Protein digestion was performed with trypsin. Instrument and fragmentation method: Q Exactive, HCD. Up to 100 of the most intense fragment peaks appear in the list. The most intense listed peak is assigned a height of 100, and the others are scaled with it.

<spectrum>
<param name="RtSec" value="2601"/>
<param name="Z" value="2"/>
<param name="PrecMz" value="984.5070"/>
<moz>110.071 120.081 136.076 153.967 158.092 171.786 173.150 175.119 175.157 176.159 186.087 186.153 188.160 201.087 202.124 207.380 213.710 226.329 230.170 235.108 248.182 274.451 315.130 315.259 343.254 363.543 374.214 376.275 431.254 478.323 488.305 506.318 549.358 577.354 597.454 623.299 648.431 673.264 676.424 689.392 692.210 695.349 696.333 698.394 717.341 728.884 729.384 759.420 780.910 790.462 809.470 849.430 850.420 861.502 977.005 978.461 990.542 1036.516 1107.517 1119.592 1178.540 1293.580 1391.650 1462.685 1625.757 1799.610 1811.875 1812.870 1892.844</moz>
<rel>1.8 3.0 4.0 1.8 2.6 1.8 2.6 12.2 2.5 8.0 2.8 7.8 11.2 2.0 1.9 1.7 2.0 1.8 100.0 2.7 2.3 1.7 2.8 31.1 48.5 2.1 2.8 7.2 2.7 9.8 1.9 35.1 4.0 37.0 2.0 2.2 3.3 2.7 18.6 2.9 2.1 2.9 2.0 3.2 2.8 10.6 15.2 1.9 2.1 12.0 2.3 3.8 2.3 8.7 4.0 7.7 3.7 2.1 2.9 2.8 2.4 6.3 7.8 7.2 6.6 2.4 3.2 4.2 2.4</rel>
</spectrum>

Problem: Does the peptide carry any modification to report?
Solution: Yes. Modification entry: a TMT 6/10/11-plex tag on the N-terminus and carbamidomethylation on C9.

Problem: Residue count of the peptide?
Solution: A total of 15 residues.

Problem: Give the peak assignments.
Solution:
* 175.119 = y1
* 374.214 = y3
* 689.392 = y6
* 849.430 = y7
* 978.461 = y8
* 1107.517 = y9
* 1178.540 = y10
* 1391.650 = y12
* 696.333 = y12²⁺
* 1462.685 = y13
* 1625.757 = y14
* 343.254 = b1
* 506.318 = b2
* 577.354 = b3
* 676.424 = b4
* 790.462 = b5
* 861.502 = b6
* 990.542 = b7
* 1119.592 = b8
* 158.092 = y1-NH3
* 488.305 = b2-H2O
* 315.259 = a1
* 478.323 = a2
* 549.358 = a3
* 648.431 = a4
* 186.087 = internal-NA
* 201.087 = internal-AE
* 235.108 = internal-YA
* 315.130 = internal-NAE
* 136.076 = immonium Y
* 230.170 = cleaved tag

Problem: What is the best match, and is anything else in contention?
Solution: (tmt)-LYAVNAEEC(cam)TTLQAR
Certainty: 99%

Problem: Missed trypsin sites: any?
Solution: No site was missed.

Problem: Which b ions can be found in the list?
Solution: b1, b2, b3, b4, b5, b6, b7 and b8.

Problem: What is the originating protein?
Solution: Enoyl-CoA delta isomerase 2 (Eci2, Q9WUR2), residues 357 to 371.

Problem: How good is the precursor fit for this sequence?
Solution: The computed m/z is 984.5065; the error is therefore +0.5 ppm.